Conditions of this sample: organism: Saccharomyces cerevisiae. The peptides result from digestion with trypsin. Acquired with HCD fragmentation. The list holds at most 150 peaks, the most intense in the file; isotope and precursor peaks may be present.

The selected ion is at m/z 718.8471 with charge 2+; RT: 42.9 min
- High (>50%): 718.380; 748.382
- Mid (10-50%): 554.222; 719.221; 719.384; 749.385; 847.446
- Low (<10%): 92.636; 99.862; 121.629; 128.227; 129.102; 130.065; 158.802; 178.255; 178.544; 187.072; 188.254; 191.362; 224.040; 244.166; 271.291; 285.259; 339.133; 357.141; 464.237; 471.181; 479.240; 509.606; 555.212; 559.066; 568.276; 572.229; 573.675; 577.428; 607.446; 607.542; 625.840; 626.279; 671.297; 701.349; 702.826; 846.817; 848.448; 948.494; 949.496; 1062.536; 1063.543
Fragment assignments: y1-H2O = 129.102 | b2 = 187.072 | b4-H2O = 357.141 | b5-H2O = 471.181 | y5 = 479.240 | b6-H2O = 572.229 | b7-H2O = 671.297 | y8 = 748.382 | y8+i = 749.385 | y9 = 847.446 | y9+i = 848.448 | y10 = 948.494 | y10+i = 949.496 | y11 = 1062.536
Proposed peptide: EGSTNTVPATSASSK
Confidence: 0.90
Elemental formula: C57H97N17O26
Error: +0.4 ppm
Measured neutral mass: 1435.680 Da